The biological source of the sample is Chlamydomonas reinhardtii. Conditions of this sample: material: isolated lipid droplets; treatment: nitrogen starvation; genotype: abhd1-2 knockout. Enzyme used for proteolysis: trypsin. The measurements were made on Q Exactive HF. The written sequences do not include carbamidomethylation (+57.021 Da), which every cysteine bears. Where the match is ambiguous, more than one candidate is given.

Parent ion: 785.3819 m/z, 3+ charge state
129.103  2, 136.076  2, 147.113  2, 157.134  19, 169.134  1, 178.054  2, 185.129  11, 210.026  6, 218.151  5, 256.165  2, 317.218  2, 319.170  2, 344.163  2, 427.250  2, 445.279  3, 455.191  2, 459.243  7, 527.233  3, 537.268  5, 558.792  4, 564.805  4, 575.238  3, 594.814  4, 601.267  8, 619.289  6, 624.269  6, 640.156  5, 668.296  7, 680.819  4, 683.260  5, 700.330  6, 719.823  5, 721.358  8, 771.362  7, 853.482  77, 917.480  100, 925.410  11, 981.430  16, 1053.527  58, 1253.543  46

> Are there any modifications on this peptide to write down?
Yes, record oxidation on M16.

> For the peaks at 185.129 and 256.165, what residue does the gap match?
gap=71.036; residue=alanine (A); residue mass=71.037

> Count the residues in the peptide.
It has 21 residues.

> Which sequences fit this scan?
{"AIATEEHDNKQAEPVM(+15.99)EQVAK": "99%"}

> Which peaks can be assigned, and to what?
  129.10 y1-H2O
  147.11 y1
  157.13 a2
  185.13 b2
  218.15 y2
  256.17 b3
  317.22 y3
  344.16 int. PVM(+15.99)
  445.28 y4
  459.24 y8++
  601.27 int. PVM(+15.99)EQ
  619.29 b11++
  700.33 y18+++
  721.36 y6
  853.48 y8-CH4SO
  917.48 y8
  981.43 b9